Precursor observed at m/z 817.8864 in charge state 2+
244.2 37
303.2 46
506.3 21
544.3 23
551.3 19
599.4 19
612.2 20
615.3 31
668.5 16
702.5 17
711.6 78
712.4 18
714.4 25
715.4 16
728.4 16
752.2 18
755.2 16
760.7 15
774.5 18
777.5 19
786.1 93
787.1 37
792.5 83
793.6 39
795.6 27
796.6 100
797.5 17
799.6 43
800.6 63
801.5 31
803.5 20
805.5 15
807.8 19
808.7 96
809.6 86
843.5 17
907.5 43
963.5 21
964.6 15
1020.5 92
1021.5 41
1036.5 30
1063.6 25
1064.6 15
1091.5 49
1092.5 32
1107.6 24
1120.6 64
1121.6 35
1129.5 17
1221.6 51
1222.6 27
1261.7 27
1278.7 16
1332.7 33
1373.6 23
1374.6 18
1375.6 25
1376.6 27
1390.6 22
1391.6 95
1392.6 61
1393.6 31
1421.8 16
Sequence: M[+15.9949]PEGLAGGTEGIFDPK [near certain]
Modifications: oxidation on M1; Calculated monoisotopic mass: 1633.7658 Da; Precursor error: -4.6 ppm; Backbone bonds with an ion: 8 of 15; Neutral mass: 1633.758 Da
Annotated peaks:
m/z 244.2: y2
m/z 506.3: y4
m/z 544.3: b5
m/z 615.3: b6
m/z 805.5: y7
m/z 808.7: parent-H2O^2+
m/z 963.5: y9
m/z 964.6: y9 13C
m/z 1020.5: y10
m/z 1021.5: y10 13C
m/z 1091.5: y11
m/z 1092.5: y11 13C
m/z 1129.5: b12
m/z 1261.7: y13
m/z 1373.6: b14-H2O or y14-NH3
m/z 1390.6: y14
m/z 1391.6: b14
m/z 1392.6: b14 13C

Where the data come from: Digest: trypsin. The mass spectrometer used for acquisition was LTQ Orbitrap Velos. Expect fragment mass errors of up to 0.5 m/z.